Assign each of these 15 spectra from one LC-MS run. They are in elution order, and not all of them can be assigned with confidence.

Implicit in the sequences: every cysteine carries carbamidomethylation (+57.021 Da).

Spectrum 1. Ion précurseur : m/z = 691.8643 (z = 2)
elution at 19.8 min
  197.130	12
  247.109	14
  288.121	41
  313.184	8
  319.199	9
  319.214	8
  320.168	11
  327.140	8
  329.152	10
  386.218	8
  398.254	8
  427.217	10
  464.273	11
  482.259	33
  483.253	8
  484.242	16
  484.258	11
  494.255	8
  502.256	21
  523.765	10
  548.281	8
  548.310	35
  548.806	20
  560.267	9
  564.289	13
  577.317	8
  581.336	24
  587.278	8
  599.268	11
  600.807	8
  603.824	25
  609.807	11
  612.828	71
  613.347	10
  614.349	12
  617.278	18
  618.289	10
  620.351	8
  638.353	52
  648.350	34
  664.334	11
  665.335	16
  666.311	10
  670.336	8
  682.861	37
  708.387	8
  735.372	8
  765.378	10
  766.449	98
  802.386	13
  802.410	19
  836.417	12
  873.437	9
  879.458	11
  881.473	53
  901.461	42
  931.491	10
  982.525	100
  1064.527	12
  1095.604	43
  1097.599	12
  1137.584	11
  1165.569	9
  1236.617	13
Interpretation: SAELTDKGVYTAK (confidence 99%)
Theoretical neutral mass: 1381.7089 Da; Precursor mass error: +3.7 ppm; Explained intensity: 70%
Matched peaks: 319.199 [y3], 482.259 [y4], 581.336 [y5], 638.353 [y6], 766.449 [y7], 881.473 [y8], 982.525 [y9], 1095.604 [y10], 548.310 [y10++], 612.828 [y11++], 648.350 [y12++], 288.121 [b3], 502.256 [b5], 617.278 [b6], 802.386 [b8], 901.461 [b9], 1064.527 [b10], 1165.569 [b11], 1236.617 [b12], 620.351 [y6-H2O], 483.253 [y9-NH3++], 603.824 [y11-H2O++], 484.242 [b5-H2O], 599.268 [b6-H2O], 523.765 [b10-H2O++], 609.807 [b12-H2O++], 1137.584 [a11], 682.861 [p-H2O++]

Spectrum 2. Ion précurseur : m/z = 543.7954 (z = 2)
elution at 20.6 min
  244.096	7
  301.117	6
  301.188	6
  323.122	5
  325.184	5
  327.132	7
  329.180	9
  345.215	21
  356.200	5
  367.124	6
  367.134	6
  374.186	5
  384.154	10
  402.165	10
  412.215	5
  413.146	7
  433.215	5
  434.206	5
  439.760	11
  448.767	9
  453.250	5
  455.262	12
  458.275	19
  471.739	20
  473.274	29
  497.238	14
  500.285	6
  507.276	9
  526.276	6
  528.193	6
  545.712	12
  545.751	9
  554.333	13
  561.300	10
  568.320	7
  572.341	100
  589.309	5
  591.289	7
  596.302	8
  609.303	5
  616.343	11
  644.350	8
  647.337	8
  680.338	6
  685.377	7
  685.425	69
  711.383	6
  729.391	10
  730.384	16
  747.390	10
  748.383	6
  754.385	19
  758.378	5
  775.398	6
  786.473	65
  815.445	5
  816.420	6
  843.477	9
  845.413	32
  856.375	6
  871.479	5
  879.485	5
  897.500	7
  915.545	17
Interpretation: GDQTIVQTPK (confidence 99%)
Theoretical neutral mass: 1085.5717 Da; Precursor mass error: +4.2 ppm; Explained intensity: 48%
Matched peaks: 345.215 [y3], 473.274 [y4], 572.341 [y5], 685.425 [y6], 786.473 [y7], 301.117 [b3], 402.165 [b4], 455.262 [y4-H2O], 554.333 [y5-H2O], 897.500 [y8-NH3], 448.767 [y8-H2O++], 384.154 [b4-H2O], 497.238 [b5-H2O], 596.302 [b6-H2O], 244.096 [internal-DQ]

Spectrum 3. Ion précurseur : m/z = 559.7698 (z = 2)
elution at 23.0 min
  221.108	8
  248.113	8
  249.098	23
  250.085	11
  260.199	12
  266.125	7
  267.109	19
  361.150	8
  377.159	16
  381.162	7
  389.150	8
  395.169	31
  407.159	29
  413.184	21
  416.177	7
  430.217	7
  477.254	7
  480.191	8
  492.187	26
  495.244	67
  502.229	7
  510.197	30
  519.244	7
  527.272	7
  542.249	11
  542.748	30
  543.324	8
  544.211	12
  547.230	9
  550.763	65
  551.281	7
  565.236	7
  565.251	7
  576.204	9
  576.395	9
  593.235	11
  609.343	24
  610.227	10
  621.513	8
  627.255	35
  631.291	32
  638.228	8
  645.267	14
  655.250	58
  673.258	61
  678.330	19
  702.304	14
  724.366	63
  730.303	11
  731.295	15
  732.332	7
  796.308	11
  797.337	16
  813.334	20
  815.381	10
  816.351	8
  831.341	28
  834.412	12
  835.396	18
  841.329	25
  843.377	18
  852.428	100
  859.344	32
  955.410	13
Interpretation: EHQDYWIK (confidence 99%)
Theoretical neutral mass: 1117.5193 Da; Precursor mass error: +5.2 ppm; Explained intensity: 63%
Matched peaks: 260.199 [y2], 609.343 [y4], 724.366 [y5], 852.428 [y6], 495.244 [y7++], 267.109 [b2], 395.169 [b3], 510.197 [b4], 673.258 [b5], 859.344 [b6], 834.412 [y6-H2O], 835.396 [y6-NH3], 249.098 [b2-H2O], 377.159 [b3-H2O], 492.187 [b4-H2O], 655.250 [b5-H2O], 841.329 [b6-H2O], 955.410 [b7-NH3], 645.267 [a5], 831.341 [a6], 550.763 [p-H2O++], 266.125 [internal-HQ], 407.159 [internal-QDY], 593.235 [internal-QDYW]

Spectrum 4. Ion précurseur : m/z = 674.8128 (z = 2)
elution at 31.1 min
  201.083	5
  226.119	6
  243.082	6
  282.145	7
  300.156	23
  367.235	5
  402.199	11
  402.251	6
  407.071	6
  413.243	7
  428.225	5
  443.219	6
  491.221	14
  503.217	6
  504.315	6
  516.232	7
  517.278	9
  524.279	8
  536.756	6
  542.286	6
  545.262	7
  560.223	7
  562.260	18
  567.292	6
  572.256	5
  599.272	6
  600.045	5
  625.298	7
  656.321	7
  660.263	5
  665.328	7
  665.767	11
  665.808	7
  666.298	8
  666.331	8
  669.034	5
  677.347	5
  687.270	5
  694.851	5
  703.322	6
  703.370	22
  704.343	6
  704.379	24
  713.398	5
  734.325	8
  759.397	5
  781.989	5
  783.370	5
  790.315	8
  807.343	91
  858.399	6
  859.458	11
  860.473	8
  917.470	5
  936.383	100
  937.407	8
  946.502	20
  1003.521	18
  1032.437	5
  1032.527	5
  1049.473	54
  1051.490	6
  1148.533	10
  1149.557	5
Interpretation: EAVLEMNASNDR (confidence 99%)
Theoretical neutral mass: 1347.6089 Da; Precursor mass error: +1.6 ppm; Explained intensity: 52%
Matched peaks: 491.221 [y4], 562.260 [y5], 807.343 [y7], 936.383 [y8], 1049.473 [y9], 1148.533 [y10], 300.156 [b3], 413.243 [b4], 542.286 [b5], 858.399 [b8], 790.315 [y7-NH3], 1032.437 [y9-NH3], 516.232 [y9-H2O++], 282.145 [b3-H2O], 524.279 [b5-H2O], 665.808 [p-H2O++], 666.298 [p-NH3++]

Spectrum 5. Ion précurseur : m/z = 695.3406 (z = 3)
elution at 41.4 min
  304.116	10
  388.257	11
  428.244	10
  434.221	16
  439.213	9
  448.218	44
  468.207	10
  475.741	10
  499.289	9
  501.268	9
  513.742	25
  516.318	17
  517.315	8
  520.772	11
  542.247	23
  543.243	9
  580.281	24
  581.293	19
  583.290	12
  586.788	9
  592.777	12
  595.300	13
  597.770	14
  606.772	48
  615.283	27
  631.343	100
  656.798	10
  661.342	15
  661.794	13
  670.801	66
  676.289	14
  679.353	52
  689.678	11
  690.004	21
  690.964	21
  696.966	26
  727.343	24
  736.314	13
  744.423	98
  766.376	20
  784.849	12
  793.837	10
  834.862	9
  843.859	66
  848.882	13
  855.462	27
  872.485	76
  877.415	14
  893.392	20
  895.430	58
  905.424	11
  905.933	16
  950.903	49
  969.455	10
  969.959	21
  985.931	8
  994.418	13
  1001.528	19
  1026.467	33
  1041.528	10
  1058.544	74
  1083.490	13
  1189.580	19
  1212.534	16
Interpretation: KHQDAVSEMGEQIDQLQK (confidence 99%)
Theoretical neutral mass: 2083.0004 Da; Precursor mass error: -0.2 ppm; Explained intensity: 72%
Matched peaks: 388.257 [y3], 516.318 [y4], 631.343 [y5], 744.423 [y6], 872.485 [y7], 1001.528 [y8], 501.268 [y8++], 1058.544 [y9], 1189.580 [y10], 595.300 [y10++], 580.281 [b5], 679.353 [b6], 766.376 [b7], 895.430 [b8], 448.218 [b8++], 1026.467 [b9], 513.742 [b9++], 1083.490 [b10], 542.247 [b10++], 1212.534 [b11], 606.772 [b11++], 670.801 [b12++], 727.343 [b13++], 784.849 [b14++], 848.882 [b15++], 905.424 [b16++], 969.455 [b17++], 499.289 [y4-NH3], 855.462 [y7-NH3], 1041.528 [y9-NH3], 520.772 [y9-H2O++], 586.788 [y10-NH3++], 969.959 [y17-NH3++], 661.342 [b6-H2O], 877.415 [b8-H2O], 439.213 [b8-H2O++], 597.770 [b11-H2O++], 661.794 [b12-H2O++], 689.678 [p-NH3+++], 905.933 [b16++ iso1]

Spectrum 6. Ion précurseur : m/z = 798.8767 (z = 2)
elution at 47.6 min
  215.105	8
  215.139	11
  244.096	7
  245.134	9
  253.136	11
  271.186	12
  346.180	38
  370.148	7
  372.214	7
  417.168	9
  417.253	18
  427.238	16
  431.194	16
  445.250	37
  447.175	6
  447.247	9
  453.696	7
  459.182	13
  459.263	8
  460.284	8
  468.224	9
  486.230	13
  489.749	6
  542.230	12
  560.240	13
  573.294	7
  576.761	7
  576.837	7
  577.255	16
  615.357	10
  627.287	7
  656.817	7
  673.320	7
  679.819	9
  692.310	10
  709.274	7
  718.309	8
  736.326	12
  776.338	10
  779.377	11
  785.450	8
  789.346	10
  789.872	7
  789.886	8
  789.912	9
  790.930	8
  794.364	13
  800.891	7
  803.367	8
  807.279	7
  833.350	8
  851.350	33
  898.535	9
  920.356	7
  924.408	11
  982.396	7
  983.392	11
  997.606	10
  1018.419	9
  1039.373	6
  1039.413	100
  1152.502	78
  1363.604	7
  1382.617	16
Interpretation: TLMVIGMDSYHDSK (confidence 99%)
Theoretical neutral mass: 1595.7324 Da; Precursor mass error: +4.1 ppm; Explained intensity: 54%
Matched peaks: 486.230 [y4], 736.326 [y6], 851.350 [y7], 982.396 [y8], 1039.413 [y9], 1152.502 [y10], 576.761 [y10++], 1382.617 [y12], 215.139 [b2], 346.180 [b3], 445.250 [b4], 615.357 [b6], 1363.604 [b12], 468.224 [y4-H2O], 718.309 [y6-H2O], 833.350 [y7-H2O], 417.168 [y7-H2O++], 427.238 [b4-H2O], 417.253 [a4], 789.872 [p-H2O++], 245.134 [internal-LM]

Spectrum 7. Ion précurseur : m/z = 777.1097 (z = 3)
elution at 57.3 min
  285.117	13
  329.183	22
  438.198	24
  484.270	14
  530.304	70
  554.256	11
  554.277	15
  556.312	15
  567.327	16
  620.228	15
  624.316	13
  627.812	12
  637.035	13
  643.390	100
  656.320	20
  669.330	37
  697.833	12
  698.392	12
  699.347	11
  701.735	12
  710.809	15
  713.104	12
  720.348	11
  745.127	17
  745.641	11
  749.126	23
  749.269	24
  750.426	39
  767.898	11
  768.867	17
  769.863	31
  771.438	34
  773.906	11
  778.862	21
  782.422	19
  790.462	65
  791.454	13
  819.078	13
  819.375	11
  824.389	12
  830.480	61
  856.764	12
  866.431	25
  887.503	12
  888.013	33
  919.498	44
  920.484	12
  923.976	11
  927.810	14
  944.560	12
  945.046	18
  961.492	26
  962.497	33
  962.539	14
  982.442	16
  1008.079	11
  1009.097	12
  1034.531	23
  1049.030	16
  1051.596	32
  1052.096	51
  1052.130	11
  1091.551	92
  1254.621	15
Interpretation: NLSQLVNRPALGVHPTPQFIK (confidence 90%)
Theoretical neutral mass: 2328.3066 Da; Precursor mass error: +0.3 ppm; Explained intensity: 18%
Matched peaks: 830.480 [y7], 484.270 [y8++], 887.503 [y16++], 1008.079 [y18++], 1051.596 [y19++], 556.312 [b5], 750.426 [b14++], 771.438 [p-NH3+++], 1052.096 [y19++ iso1]

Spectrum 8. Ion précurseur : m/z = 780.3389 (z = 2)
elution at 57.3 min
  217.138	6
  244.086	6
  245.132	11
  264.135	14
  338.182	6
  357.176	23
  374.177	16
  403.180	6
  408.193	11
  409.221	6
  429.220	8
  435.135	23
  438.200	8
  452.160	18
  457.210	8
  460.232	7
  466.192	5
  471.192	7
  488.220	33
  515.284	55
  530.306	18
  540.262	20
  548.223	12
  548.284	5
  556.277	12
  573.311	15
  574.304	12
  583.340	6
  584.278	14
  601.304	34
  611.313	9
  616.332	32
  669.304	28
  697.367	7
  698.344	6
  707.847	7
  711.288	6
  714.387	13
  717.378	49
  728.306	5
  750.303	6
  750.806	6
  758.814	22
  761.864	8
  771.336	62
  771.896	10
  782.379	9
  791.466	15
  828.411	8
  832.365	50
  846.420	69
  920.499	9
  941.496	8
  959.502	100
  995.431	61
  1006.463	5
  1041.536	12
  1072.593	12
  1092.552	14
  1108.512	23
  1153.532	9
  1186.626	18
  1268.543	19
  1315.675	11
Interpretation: QYCLYYEMAYR (confidence 99%)
Theoretical neutral mass: 1558.6585 Da; Precursor mass error: +3.1 ppm; Explained intensity: 31%
Matched peaks: 338.182 [y2], 409.221 [y3], 540.262 [y4], 669.304 [y5], 832.365 [y6], 995.431 [y7], 1108.512 [y8], 1268.543 [y9], 452.160 [b3], 728.306 [b5], 435.135 [b3-NH3], 548.223 [b4-NH3], 711.288 [b5-NH3], 264.135 [a2], 771.336 [p-H2O++]
Likely co-fragmented peptide: M(+15.99)FLFSDGQANVGMK/2 at m/z 780.87, with 408.193 [b3], 548.284 [y5], 1006.463 [y10], 1153.532 [y11]

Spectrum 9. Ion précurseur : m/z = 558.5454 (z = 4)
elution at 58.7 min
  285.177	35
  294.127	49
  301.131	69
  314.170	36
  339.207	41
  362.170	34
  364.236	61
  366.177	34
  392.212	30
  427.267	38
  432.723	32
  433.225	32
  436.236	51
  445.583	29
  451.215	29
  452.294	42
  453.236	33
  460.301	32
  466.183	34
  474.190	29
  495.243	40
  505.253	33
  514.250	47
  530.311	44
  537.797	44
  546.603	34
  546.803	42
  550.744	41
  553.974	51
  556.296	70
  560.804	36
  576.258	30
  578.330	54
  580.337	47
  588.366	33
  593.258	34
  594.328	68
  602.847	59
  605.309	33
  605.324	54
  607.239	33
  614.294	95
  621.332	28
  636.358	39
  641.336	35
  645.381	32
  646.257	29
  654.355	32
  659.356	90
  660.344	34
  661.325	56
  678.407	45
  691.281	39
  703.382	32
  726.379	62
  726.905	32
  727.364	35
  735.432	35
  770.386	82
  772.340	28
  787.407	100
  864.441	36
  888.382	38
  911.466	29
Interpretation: YHIDVVHLPIQEQEFVHK (confidence 90%)
Theoretical neutral mass: 2230.1535 Da; Precursor mass error: -0.4 ppm; Explained intensity: 29%
Matched peaks: 530.311 [y4], 659.356 [y5], 787.407 [y6], 301.131 [b2], 864.441 [b7], 432.723 [b7++], 537.797 [b9++], 594.328 [b10++], 641.336 [y5-H2O], 770.386 [y6-NH3], 514.250 [y8-NH3++], 314.170 [internal-DVV], 339.207 [internal-PIQ], 366.177 [internal-HID], 433.225 [b7++ iso1]

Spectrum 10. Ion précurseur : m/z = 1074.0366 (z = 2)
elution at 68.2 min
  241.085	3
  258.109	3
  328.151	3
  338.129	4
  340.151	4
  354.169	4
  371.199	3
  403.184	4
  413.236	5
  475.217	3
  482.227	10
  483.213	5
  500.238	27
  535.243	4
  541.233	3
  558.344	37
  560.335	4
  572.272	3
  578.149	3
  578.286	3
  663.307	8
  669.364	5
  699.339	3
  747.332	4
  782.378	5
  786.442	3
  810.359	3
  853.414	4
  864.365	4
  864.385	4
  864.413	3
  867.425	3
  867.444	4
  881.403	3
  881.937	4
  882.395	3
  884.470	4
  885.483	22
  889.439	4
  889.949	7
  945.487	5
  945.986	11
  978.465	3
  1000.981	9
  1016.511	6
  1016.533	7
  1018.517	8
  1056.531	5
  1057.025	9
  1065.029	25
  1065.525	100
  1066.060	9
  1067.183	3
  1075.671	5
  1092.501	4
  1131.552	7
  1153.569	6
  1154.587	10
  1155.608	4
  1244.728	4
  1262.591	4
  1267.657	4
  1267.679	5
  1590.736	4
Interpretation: QELEYFALHMPTEPWKK (confidence 99%)
Theoretical neutral mass: 2146.0557 Da; Precursor mass error: +1.3 ppm; Explained intensity: 66%
Matched peaks: 558.344 [y4], 885.483 [y7], 1016.533 [y8], 1153.569 [y9], 669.364 [y11++], 945.487 [y15++], 258.109 [b2], 371.199 [b3], 500.238 [b4], 663.307 [b5], 810.359 [b6], 881.403 [b7], 1131.552 [b9], 1262.591 [b10], 1000.981 [b16++], 241.085 [b2-NH3], 354.169 [b3-NH3], 482.227 [b4-H2O], 483.213 [b4-NH3], 864.385 [b7-NH3], 782.378 [a6], 853.414 [a7], 1065.029 [p-H2O++], 1065.525 [p-NH3++], 328.151 [internal-PTE], 535.243 [internal-ELEY], 945.986 [y15++ iso1]

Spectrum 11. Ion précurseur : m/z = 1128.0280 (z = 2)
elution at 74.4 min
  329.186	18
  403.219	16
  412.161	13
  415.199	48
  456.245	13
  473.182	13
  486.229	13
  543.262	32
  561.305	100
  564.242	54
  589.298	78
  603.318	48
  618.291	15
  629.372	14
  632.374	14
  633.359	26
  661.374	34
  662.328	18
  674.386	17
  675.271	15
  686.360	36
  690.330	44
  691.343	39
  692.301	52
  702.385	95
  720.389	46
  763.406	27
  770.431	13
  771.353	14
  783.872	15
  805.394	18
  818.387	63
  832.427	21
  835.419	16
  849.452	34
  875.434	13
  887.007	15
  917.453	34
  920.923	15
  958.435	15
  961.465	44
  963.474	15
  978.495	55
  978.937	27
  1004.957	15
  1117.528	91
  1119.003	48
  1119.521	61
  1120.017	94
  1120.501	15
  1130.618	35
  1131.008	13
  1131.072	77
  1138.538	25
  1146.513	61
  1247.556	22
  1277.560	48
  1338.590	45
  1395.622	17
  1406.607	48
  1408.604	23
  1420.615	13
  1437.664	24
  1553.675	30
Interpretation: IWDAGFQVDCDLDSGTTLNK (confidence 90%)
Theoretical neutral mass: 2254.0212 Da; Precursor mass error: +9.0 ppm; Explained intensity: 35%
Matched peaks: 633.359 [y6], 720.389 [y7], 835.419 [y8], 1338.590 [y12], 1437.664 [y13], 920.923 [y17++], 415.199 [b3], 486.229 [b4], 543.262 [b5], 690.330 [b6], 818.387 [b7], 917.453 [b8], 1420.615 [b12], 702.385 [y7-H2O], 662.328 [a6], 1119.003 [p-H2O++], 1119.521 [p-NH3++], 329.186 [internal-TLN], 1120.017 [p-NH3++ iso1]

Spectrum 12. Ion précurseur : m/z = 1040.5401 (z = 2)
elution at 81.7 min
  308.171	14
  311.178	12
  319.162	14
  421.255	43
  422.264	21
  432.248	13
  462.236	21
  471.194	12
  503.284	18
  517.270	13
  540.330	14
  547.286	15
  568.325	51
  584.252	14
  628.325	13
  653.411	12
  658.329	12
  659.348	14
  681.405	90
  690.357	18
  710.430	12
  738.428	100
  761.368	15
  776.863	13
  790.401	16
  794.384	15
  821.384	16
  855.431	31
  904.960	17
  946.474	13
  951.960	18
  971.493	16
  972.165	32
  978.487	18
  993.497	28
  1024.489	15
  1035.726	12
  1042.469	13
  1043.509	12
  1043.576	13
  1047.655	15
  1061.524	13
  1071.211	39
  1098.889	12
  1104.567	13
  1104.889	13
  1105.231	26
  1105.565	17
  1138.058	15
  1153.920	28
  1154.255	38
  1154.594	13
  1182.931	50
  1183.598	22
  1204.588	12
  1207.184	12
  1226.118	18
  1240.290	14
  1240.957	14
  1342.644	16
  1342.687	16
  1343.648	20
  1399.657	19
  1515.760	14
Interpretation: HGIIFIGPPEQAMWALGDK (confidence 90%)
Theoretical neutral mass: 2079.0612 Da; Precursor mass error: +2.2 ppm; Explained intensity: 34%
Matched peaks: 319.162 [y3], 432.248 [y4], 503.284 [y5], 1342.644 [y12], 1399.657 [y13], 308.171 [b3], 421.255 [b4], 568.325 [b5], 681.405 [b6], 738.428 [b7], 1043.576 [b10-H2O], 540.330 [a5], 653.411 [a6], 710.430 [a7], 1343.648 [y12 iso1]

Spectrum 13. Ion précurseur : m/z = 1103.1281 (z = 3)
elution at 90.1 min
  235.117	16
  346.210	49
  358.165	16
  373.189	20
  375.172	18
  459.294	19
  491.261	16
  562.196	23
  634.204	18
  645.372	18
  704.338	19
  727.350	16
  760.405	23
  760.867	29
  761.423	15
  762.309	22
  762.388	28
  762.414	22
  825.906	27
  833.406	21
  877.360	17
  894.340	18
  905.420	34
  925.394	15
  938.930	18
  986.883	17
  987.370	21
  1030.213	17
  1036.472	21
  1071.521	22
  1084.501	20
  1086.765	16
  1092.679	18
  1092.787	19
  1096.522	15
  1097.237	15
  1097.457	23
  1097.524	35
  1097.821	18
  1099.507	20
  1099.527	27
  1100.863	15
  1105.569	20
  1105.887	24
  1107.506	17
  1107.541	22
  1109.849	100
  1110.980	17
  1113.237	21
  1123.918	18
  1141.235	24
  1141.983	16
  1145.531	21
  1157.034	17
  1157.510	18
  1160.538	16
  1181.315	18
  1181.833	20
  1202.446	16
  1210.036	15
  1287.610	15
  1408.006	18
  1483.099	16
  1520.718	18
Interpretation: QNECSFDDGSLCSWTNAADNQFDWLAQK (confidence 60%)
Matched peaks: 346.210 [y3], 459.294 [y4], 645.372 [y5], 760.405 [y6], 1520.718 [y13], 760.867 [y13++], 1084.501 [y18++], 938.930 [y16-H2O++], 1097.457 [p-NH3+++]

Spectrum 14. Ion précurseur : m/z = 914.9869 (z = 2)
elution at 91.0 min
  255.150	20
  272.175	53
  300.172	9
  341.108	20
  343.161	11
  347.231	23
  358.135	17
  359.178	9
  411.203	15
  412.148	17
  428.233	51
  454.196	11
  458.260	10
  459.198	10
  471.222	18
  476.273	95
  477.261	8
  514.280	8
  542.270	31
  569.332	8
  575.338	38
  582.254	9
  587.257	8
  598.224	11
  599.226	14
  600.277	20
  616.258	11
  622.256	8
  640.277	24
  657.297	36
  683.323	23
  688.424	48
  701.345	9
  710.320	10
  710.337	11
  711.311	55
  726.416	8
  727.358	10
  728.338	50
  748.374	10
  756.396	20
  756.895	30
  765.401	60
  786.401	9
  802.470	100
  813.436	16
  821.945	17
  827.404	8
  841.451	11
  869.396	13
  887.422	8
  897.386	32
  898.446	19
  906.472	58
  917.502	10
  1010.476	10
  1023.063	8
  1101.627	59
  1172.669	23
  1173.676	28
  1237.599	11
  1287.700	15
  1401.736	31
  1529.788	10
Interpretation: WLQNDAWLNLVELSK (confidence 99%)
Theoretical neutral mass: 1827.9519 Da; Precursor mass error: +4.0 ppm; Explained intensity: 76%
Matched peaks: 347.231 [y3], 476.273 [y4], 575.338 [y5], 688.424 [y6], 802.470 [y7], 1101.627 [y9], 1172.669 [y10], 1287.700 [y11], 1401.736 [y12], 1529.788 [y13], 765.401 [y13++], 821.945 [y14++], 300.172 [b2], 428.233 [b3], 542.270 [b4], 657.297 [b5], 728.338 [b6], 458.260 [y4-H2O], 756.396 [y13-H2O++], 756.895 [y13-NH3++], 813.436 [y14-NH3++], 411.203 [b3-NH3], 640.277 [b5-NH3], 710.320 [b6-H2O], 711.311 [b6-NH3], 897.386 [b7-NH3], 1010.476 [b8-NH3], 1237.599 [b10-NH3], 272.175 [a2], 514.280 [a4], 906.472 [p-NH3++], 358.135 [internal-QND], 471.222 [internal-LQND], 1173.676 [y10 iso1]

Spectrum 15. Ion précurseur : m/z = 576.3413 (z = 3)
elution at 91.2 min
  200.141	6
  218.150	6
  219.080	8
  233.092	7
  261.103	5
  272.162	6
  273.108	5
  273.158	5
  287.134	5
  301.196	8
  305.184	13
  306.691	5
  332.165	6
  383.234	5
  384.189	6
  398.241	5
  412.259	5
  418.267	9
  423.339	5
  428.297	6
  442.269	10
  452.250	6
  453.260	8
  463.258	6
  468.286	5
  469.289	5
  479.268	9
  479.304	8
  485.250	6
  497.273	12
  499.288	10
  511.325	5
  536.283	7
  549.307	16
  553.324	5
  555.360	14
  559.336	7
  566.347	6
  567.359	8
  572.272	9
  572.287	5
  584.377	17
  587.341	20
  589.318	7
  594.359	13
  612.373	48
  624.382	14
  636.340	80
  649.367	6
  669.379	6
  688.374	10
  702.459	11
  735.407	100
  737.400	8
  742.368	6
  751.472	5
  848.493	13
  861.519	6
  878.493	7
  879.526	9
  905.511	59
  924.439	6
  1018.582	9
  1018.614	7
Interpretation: VLITGAGPIGLVSM(+15.99)LAAK (confidence 99%)
Theoretical neutral mass: 1726.0063 Da; Precursor mass error: -2.4 ppm; Explained intensity: 53%
Matched peaks: 218.150 [y2], 549.307 [y5], 636.340 [y6], 735.407 [y7], 848.493 [y8], 905.511 [y9], 453.260 [y9++], 1018.582 [y10], 612.373 [b7], 879.526 [b10], 200.141 [y2-H2O], 272.162 [y3-NH3], 594.359 [b7-H2O], 861.519 [b10-H2O], 584.377 [a7], 287.134 [internal-TGAG], 332.165 [internal-M(+15.99)LA]

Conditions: The sample is from Adineta vaga. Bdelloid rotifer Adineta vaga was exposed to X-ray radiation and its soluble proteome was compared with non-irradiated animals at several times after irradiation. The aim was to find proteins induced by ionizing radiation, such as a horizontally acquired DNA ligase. The sample: material: whole animal soluble protein extract. The enzyme used for digestion was trypsin. Instrument | timsTOF Pro.